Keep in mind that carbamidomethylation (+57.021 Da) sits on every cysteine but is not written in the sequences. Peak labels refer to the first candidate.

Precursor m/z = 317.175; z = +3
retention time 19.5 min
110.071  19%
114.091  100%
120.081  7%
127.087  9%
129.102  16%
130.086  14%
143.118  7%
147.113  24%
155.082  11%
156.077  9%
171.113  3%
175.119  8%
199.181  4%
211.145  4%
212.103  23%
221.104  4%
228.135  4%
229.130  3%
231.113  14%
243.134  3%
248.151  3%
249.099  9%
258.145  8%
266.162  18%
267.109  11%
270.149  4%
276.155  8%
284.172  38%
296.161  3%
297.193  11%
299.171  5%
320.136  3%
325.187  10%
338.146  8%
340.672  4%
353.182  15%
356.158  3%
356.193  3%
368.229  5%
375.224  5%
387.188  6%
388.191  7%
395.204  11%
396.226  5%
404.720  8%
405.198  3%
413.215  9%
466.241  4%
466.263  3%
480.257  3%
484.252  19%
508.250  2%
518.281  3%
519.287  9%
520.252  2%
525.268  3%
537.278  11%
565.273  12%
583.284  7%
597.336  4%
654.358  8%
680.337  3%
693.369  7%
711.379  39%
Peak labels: a1 = 114.091, y7 = 711.379, y2 = 284.172, y1 = 147.113, int PGG = 212.103, y4 = 484.252, H immonium = 110.071, y2-H2O = 266.162, y1-H2O = 129.102, b4 = 353.182, y1-NH3 = 130.086, y3-H2O = 395.204, int EH = 267.109, int PG = 155.082, a4 = 325.187, int EH-H2O = 249.099, y3 = 413.215, int PG-CO = 127.087, y8++ = 404.720, int AEH = 338.146, y6 = 654.358, int GL-CO = 143.118, y7-H2O = 693.369, int PGGLA = 396.226, y5++ = 299.171, y8+++ = 270.149, int GGL = 228.135, y5 = 597.336, a2 = 211.145, y4-H2O = 466.241, int PGGLAE = 525.268, int GL = 171.113, int AEH-H2O = 320.136, b3 = 296.161, y7++ = 356.193, b5 = 466.263
Match: [Acetyl]-VPGGLAEHK
ID confidence: 0.99
Modified residues: acetylation on the N-terminus | Molecular formula: C42H68N12O13 | Explained intensity: 74%

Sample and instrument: The sample derives from Homo sapiens. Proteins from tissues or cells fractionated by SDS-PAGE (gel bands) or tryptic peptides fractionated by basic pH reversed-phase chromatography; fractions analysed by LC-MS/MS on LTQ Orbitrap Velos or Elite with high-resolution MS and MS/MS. Sample conditions: clinical group: histologically normal; time: adult; material: prostate; extract: SDS-PAGE gel protein fractionation; method: gel fractionation, LTQ Orbitrap Elite; fraction: 09. Peptides were generated by digestion with trypsin. Peptide fragmentation: HCD.